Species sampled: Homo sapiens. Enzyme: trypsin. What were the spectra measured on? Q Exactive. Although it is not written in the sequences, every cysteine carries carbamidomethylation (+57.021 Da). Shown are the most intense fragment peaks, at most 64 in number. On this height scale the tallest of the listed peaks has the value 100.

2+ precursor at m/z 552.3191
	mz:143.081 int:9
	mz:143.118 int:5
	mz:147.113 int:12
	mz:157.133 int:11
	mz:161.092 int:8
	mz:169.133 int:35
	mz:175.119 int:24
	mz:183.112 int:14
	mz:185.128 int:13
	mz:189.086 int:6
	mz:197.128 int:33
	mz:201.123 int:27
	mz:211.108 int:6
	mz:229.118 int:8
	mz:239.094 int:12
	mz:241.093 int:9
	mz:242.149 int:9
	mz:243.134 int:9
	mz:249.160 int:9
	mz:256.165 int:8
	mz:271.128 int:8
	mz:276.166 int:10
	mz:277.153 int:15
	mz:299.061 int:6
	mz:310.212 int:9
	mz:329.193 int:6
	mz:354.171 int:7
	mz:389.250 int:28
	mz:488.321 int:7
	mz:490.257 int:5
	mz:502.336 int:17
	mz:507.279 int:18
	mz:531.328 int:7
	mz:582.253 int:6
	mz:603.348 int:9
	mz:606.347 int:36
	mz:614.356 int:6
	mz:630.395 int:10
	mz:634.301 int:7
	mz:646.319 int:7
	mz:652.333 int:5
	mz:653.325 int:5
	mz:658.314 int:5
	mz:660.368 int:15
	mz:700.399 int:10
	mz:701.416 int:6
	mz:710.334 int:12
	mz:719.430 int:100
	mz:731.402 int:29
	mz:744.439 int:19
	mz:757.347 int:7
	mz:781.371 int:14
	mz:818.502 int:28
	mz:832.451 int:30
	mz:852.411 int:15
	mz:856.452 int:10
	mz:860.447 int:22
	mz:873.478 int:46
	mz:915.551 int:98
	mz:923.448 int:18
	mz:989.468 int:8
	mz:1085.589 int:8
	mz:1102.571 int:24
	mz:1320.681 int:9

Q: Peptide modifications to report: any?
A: No.

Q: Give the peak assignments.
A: 147.113 y1; 161.092 a2; 189.086 b2; 310.212 internal PVI; 490.257 y5-NH3; 507.279 y5; 606.347 y6; 701.416 y7-H2O; 719.430 y7; 818.502 y8; 915.551 y9

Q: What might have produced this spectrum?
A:
1. STPVIVSATTK: firm

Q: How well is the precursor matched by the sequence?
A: Since the calculated m/z is 552.3190, the error works out to +0.2 ppm.